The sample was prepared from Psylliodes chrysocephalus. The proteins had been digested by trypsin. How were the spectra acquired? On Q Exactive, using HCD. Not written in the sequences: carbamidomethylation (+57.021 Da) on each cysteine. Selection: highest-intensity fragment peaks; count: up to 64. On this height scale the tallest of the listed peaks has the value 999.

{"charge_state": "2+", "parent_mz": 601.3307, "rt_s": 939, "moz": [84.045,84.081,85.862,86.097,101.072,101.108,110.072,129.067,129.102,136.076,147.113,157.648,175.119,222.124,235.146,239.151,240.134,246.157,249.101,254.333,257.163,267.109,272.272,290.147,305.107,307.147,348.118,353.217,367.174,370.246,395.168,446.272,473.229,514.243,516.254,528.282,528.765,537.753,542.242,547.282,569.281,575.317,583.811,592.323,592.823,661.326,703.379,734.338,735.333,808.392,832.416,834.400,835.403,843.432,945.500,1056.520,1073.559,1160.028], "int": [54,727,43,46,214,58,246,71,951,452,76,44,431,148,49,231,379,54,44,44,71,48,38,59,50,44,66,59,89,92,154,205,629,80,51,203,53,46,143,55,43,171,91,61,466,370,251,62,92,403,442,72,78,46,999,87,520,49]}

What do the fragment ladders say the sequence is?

Taking the precursor at m/z 601.3307 with its charge of 2+, we get a neutral mass of 1200.647 Da.

With water plus a proton (19.018) as the starting point, the y ladder from the C-terminus reads:
y1 175.119: +156.101 = R
y2 246.157: +71.038 = A
y4 446.272: +200.115 = maybe L/I + S, or T + V; order not shown
y5 575.317: +129.045 = E
y6 703.379: +128.062 = Q
y7 832.416: +129.037 = E
y8 945.500: +113.084 = L/I
y9 1073.559: +128.059 = Q
From: last y ion; to: whole peptide (MH+); difference: 128.10 = K

The b ladder begins at 1.007 (a proton) and is read from the N-terminus:
b2 257.163: +256.156 = maybe K + Q; order not shown
b3 370.246: +113.083 = L/I
b 843.432: +473.186 = a gap, not read here
From the last b ion to the whole peptide (MH+ - H2O): 340.21 = a gap, not read here

The complement of y 446.272 lies 87.04 from b 843.432: S
The complement of y 246.157 lies 113.07 from b 843.432: L/I

Assigned peptide KQLEQESLAR, theoretical mass 1200.646 Da. The masses do not tell L from I, so that choice is not read from the ladders.

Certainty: near certain
Marked peaks: 84.05 [Imm-E-18] | 84.08 [Imm-K-17] | 86.10 [Imm-L/I] | 101.07 [Imm-Q] | 101.11 [a1] | 175.12 [y1] | 239.15 [b2-18] | 240.13 [b2-17] | 246.16 [y2] | 257.16 [b2] | 353.22 [b3-17] | 370.25 [b3] | 446.27 [y4] | 528.28 [y9-18(2+)] | 528.77 [y9-17(2+)] | 575.32 [y5] | 592.32 [parent-18(2+)] | 592.82 [parent-17(2+)] | 703.38 [y6] | 832.42 [y7] | 843.43 [b7] | 945.50 [y8] | 1056.52 [y9-17] | 1073.56 [y9]